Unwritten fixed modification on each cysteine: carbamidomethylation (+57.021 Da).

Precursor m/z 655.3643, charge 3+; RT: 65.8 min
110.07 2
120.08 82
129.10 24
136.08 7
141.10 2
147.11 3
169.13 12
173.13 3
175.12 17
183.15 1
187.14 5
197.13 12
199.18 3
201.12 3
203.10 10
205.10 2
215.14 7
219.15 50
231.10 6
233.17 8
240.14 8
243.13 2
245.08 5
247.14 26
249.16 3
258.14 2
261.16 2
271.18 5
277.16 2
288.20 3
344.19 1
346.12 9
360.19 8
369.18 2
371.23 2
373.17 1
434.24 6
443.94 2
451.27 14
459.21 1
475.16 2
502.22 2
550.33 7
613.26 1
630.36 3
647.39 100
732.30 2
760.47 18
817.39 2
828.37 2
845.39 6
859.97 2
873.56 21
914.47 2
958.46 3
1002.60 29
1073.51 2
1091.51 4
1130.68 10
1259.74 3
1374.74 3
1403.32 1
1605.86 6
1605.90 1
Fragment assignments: 175.12 y1 +R | 288.20 y2 +L | 451.27 y3 +Y | 550.33 y4 +V | 647.39 y5 +P | 760.47 y6 +L | 873.56 y7 +L | 1002.60 y8 +E | 1130.68 y9 +K | 1259.74 y10 +E | 630.36 y10++ | 1374.74 y11 +D | 247.14 b2 +VF | 1091.51 b9 | 271.18 y2-NH3 | 434.24 y3-NH3 | 1073.51 b9-H2O | 219.15 a2 | 169.13 internal-PV-CO | 187.14 internal-IT-CO | 197.13 internal-PV | 203.10 internal-TE-CO | 215.14 internal-IT | 231.10 internal-TE | 233.17 internal-FI-CO | 240.14 internal-EK-H2O | 243.13 internal-EL | 245.08 internal-ED | 249.16 internal-YL-CO | 258.14 internal-EK | 261.16 internal-FI | 277.16 internal-YL | 346.12 internal-TED | 360.19 internal-PVY | 371.23 internal-KEL | 373.17 internal-DEK | 459.21 internal-ITED | 475.16 internal-TEDE | 502.22 internal-EDEK | 120.08 Imm-F | 136.08 Imm-Y
Leading candidate: VFITEDEKELLPVYLR
Conf.: near certain
Could also be: none
Modifications: none; Formula: C92H146N20O27; Matched intensity: 87%; Backbone bonds with an ion: 12 of 15; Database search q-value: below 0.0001; Precursor neutral mass: 1963.071 Da; Stretches of unproven order: V1-F2, I3-E5

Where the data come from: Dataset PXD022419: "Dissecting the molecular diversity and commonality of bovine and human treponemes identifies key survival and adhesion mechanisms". Recorded for this sample: material: cell pellet. The peptides come from proteins digested with trypsin. MS/MS acquired on Q Exactive.